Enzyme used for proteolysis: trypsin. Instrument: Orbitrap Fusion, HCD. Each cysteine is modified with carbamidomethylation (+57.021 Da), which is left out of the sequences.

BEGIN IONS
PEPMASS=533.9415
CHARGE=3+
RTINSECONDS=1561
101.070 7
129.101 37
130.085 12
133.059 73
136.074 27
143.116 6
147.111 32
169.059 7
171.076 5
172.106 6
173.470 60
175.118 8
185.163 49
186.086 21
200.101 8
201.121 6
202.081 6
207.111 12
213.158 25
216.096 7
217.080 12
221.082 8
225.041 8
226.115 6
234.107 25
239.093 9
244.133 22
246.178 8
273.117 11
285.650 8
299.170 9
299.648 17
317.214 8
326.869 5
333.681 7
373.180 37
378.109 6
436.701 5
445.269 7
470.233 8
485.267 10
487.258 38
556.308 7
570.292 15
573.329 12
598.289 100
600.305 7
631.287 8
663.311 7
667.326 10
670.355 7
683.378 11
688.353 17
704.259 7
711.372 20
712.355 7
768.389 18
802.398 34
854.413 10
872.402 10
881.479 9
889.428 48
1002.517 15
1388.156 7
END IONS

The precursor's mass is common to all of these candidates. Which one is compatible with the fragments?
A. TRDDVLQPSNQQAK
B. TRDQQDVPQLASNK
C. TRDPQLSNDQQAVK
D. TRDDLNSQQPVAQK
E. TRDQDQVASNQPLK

TRDPQLSNDQQAVK, choice C. In terms of matched b and y ions, the counts are 2 for A, 2 for B, 14 for C, 3 for D and 2 for E.

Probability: 99%
Annotation: imm(Q) at 101.070 | y1-H2O at 129.101 | y1-NH3 at 130.085 | y1 at 147.111 | y2 at 246.178 | int(QAV) at 299.170 | b5++ at 299.648 | y3 at 317.214 | b3 at 373.180 | y8-NH3++ at 436.701 | y4 at 445.269 | b4 at 470.233 | y5-NH3 at 556.308 | a5 at 570.292 | y5 at 573.329 | b5 at 598.289 | y12-NH3++ at 663.311 | a6 at 683.378 | y6 at 688.353 | b6 at 711.372 | y7 at 802.398 | y8-NH3 at 872.402 | y8 at 889.428 | y9 at 1002.517